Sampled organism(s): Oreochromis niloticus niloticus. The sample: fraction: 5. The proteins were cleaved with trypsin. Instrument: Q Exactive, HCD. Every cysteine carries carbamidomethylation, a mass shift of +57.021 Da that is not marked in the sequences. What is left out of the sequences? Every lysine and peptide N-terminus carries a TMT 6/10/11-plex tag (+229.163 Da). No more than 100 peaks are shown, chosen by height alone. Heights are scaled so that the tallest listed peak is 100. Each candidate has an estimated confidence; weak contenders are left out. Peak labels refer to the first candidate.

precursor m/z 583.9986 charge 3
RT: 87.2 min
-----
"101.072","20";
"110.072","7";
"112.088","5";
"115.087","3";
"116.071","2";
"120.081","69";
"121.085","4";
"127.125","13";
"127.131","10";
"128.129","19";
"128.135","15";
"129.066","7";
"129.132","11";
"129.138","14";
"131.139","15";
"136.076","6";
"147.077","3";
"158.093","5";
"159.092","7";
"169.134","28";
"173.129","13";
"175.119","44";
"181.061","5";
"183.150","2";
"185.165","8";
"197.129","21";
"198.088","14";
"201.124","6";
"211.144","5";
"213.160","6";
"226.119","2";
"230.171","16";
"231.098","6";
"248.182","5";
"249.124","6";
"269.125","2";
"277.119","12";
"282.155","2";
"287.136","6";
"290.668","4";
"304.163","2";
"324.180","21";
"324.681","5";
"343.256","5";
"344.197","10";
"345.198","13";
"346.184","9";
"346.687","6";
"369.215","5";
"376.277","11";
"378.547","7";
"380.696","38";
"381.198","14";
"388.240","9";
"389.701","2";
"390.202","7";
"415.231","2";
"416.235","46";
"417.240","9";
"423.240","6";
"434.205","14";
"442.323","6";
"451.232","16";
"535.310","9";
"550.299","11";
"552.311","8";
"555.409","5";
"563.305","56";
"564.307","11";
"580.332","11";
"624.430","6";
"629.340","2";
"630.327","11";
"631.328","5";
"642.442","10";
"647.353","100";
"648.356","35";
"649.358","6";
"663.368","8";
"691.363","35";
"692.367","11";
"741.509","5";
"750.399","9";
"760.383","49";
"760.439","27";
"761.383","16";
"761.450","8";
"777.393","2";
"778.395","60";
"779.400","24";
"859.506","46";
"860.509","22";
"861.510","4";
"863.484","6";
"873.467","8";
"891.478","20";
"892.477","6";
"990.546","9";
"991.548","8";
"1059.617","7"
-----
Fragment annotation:
m/z 175.119: y1
m/z 304.163: y2
m/z 451.232: y3
m/z 226.119: y3^2+
m/z 550.299: y4
m/z 647.353: y5
m/z 324.180: y5^2+
m/z 760.439: y6
m/z 859.506: y7
m/z 1059.617: y9
m/z 345.198: b1
m/z 416.235: b2
m/z 563.305: b3
m/z 691.363: b4
m/z 778.395: b5
m/z 891.478: b6
m/z 990.546: b7
m/z 158.093: y1-NH3
m/z 287.136: y2-NH3
m/z 434.205: y3-NH3
m/z 629.340: y5-H2O
m/z 630.327: y5-NH3
m/z 760.383: b5-H2O
m/z 873.467: b6-H2O
m/z 388.240: a2
m/z 535.310: a3
m/z 663.368: a4
m/z 750.399: a5
m/z 863.484: a6
m/z 169.134: int. PV-CO
m/z 173.129: int. SI-CO
m/z 183.150: int. LP-CO
m/z 185.165: int. IV-CO
m/z 197.129: int. PV
m/z 201.124: int. SI
m/z 211.144: int. LP
m/z 213.160: int. IV
m/z 249.124: int. FE-CO
m/z 277.119: int. FE
m/z 344.197: int. PVF
m/z 101.072: immonium Q
m/z 112.088: immonium R-NH3
m/z 120.081: immonium F
m/z 230.171: tag ion
m/z 127.125: tag reporter
m/z 127.131: tag reporter
m/z 128.129: tag reporter
m/z 128.135: tag reporter
m/z 129.132: tag reporter
m/z 129.138: tag reporter
m/z 131.139: tag reporter
m/z 121.085: immonium F isotope
m/z 324.681: y5^2+ isotope
m/z 417.240: b2 isotope
m/z 564.307: b3 isotope
m/z 631.328: y5-NH3 isotope
m/z 648.356: y5 isotope
m/z 649.358: y5 2nd isotope
m/z 692.367: b4 isotope
m/z 761.383: b5-H2O isotope
m/z 779.400: b5 isotope
m/z 860.509: y7 isotope
m/z 861.510: y7 2nd isotope
m/z 892.477: b6 isotope
m/z 991.548: b7 isotope
Peptide call: DAFQSIVLPVFER
Reliability: near certain
Alternative assignments: none
Mods: only the fixed ones; Molecular formula: C79[13C]4H129N18[15N]O22; Calculated mass: 1748.9664 Da; Share of listed intensity explained: 82%; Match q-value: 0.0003; Taxon: Oreochromis niloticus